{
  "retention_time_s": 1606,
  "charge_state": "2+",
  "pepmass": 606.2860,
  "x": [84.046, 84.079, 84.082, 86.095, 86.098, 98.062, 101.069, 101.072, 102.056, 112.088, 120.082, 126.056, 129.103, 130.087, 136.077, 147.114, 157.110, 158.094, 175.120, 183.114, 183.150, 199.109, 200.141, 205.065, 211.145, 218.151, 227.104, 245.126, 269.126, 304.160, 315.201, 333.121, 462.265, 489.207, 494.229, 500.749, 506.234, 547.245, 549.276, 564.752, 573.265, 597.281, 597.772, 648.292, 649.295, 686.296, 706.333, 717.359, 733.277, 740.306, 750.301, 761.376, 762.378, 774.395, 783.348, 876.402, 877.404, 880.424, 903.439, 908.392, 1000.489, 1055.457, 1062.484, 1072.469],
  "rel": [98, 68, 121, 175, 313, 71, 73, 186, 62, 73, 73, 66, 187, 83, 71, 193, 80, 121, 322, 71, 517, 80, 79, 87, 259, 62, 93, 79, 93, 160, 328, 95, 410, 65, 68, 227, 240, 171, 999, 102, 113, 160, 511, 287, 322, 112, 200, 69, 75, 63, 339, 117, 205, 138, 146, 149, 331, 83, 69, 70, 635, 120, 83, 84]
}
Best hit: RFSDEDLSSR
How sure: high
PTMs: none
Elemental formula: C49H78N16O20
Calculated mass: 1210.5578 Da
Explained intensity: 27%
Bond coverage: 5 of 9
Assigned peaks: 86.10 is L/I immonium, 120.08 is F immonium, 157.11 is y1-H2O, 158.09 is y1-NH3, 175.12 is y1, 245.13 is y2-NH3, 462.27 is y4, 489.21 is b4-NH3, 506.23 is b4, 597.28 is p-H2O 2+, 597.77 is p-NH3 2+, 706.33 is y6, 733.28 is b6-NH3, 750.30 is b6, 908.39 is y8, 1055.46 is y9
Another precursor seems to contribute: M[Oxidation]GQDLTNEER (2+), giving 205.07 is b2, 304.16 is y2, 333.12 is b3, 547.25 is y4, 648.29 is y5, 761.38 is y6, 876.40 is y7

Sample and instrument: Species: Sparus aurata. Conditions of this sample: material: skin mucus; treatment: hypoxia. Cleaved with trypsin. MS used: Q Exactive.